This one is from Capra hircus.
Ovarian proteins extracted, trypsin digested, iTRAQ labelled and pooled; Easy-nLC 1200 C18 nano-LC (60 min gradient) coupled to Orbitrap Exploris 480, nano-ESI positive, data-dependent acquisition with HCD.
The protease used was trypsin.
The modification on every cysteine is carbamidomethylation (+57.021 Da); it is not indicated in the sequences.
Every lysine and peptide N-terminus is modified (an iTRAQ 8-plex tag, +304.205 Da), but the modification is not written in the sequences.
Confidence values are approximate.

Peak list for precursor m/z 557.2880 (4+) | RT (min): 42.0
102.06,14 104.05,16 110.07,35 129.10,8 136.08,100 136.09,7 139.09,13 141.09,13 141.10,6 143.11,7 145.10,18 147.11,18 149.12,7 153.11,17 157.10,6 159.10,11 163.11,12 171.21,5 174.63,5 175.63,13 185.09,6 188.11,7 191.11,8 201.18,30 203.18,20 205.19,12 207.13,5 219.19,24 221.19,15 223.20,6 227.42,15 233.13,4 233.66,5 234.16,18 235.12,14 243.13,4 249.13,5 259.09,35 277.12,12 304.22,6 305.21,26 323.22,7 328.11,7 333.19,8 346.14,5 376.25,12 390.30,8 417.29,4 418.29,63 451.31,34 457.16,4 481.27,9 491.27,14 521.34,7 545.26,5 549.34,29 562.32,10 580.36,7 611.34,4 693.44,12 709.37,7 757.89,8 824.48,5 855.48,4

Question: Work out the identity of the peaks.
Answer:
102.06,Imm-E
104.05,Imm-M
110.07,Imm-H
136.08,Imm-Y
305.21,intact tag
328.11,PDD internal
390.30,a1
418.29,b1
451.31,y1
481.27,y5++
521.34,a2
549.34,b2
580.36,y2
693.44,y3
757.89,y10++
824.48,y4

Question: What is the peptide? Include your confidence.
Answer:
1. LMYPDDEPHMLEK, confident

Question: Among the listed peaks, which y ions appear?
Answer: y1, y2, y3, y4, y5 and y10.

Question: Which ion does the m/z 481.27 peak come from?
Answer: mz=481.27; ion=y5++; description=the last 5 residues (HMLEK), charge 2+

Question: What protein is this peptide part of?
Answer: Ankyrin repeat and LEM domain-containing protein 2 (A0A8C2RHG6), residues 581 to 593; the same sequence is also encoded elsewhere (other genes: 1).

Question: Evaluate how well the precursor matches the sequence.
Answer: Error in ppm: -4.2 (calculated m/z 557.2903).